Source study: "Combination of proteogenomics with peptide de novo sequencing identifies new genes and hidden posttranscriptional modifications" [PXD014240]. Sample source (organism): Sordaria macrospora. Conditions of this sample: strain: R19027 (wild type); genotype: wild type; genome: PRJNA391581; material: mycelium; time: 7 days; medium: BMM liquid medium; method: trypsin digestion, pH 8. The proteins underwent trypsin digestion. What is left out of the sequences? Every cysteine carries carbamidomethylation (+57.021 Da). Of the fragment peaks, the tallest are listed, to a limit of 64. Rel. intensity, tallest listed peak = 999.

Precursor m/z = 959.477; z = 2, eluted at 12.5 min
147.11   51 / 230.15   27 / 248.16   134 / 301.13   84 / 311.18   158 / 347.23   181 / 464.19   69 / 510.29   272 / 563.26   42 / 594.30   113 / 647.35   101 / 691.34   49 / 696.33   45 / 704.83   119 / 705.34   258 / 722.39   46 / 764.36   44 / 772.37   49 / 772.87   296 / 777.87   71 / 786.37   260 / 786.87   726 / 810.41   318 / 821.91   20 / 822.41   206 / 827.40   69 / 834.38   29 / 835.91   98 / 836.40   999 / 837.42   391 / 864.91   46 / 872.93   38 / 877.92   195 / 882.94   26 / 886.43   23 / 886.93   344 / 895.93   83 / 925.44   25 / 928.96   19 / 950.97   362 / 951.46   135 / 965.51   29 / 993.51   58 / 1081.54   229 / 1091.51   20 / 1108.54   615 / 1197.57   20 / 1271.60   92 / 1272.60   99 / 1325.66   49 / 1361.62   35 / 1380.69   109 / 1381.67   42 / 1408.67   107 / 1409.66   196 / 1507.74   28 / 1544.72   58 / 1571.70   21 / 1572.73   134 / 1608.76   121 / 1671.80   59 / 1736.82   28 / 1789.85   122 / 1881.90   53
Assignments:
  147.11 y1
  248.16 y2
  347.23 y3
  510.29 y4
  647.35 y5
  810.41 y6
  925.44 y7
  1081.54 y9
  311.18 b3
  594.30 b6
  722.39 b7
  837.42 b8
  993.51 b10
  1108.54 b11
  1271.60 b12
  1408.67 b13
  704.83 b13^2+
  786.37 b14^2+
  835.91 b15^2+
  886.43 b16^2+
  230.15 y2-H2O
  1091.51 b11-NH3
  696.33 b13-NH3^2+
  827.40 b15-NH3^2+
  965.51 a10
  950.97 precursor-NH3^2+
  301.13 internal-YH
  464.19 internal-YHY
  563.26 internal-YHYV
  1272.60 b12 M+1
Match: GPRPGEKDGVDYHYVTK (prob. 95%)
Molecular formula: C85H128N24O27; Calculated monoisotopic mass: 1916.9381 Da; Backbone bonds with an ion: 11 of 16; Organism: Sordaria macrospora; Order not fixed by the main ion series: G1-R3, P4-E6, G9-V10